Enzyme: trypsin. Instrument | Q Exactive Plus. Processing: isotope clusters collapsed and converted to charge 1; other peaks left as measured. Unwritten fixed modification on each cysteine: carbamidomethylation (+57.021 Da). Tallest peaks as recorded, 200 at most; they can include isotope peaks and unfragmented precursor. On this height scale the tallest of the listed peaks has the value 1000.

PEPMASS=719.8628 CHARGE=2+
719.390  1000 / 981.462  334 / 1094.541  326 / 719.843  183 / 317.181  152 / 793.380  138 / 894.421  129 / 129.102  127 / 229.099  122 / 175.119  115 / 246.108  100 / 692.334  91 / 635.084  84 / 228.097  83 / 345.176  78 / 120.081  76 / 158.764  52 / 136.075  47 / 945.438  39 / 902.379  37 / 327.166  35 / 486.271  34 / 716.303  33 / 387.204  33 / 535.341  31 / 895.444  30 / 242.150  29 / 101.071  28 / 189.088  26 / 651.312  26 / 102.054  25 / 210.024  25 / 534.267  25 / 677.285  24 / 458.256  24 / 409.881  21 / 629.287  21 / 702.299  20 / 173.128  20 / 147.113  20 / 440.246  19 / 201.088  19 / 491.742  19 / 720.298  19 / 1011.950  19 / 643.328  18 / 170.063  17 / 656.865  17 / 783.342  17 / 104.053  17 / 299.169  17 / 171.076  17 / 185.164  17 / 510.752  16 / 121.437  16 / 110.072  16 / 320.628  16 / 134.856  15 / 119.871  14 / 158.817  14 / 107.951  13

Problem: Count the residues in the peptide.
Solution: Number of residues: 14.

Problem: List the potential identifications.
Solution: TSGVLSTTGTPFDR (prob. 0.99)

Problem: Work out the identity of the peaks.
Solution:
imm(F): 120.081
b(2)-H2O: 171.076
y(1): 175.119
b(2): 189.088
b(3)-H2O: 228.097
b(3): 246.108
a(4): 317.181
b(4)-H2O: 327.166
b(4): 345.176
b(5)-H2O: 440.246
b(5): 458.256
y(4): 534.267
y(6): 692.334
y(7): 793.380
y(8): 894.421
y(9): 981.462
y(10): 1094.541

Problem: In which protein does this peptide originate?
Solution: Protocadherin Fat 1 (FAT1, Q14517), residues 2028 to 2041.

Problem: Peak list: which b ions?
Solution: b2, b3, b4 and b5.

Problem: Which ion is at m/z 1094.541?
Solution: At m/z 1094.541 the ion is y(10), which denotes the last 10 residues (LSTTGTPFDR), charge 1+.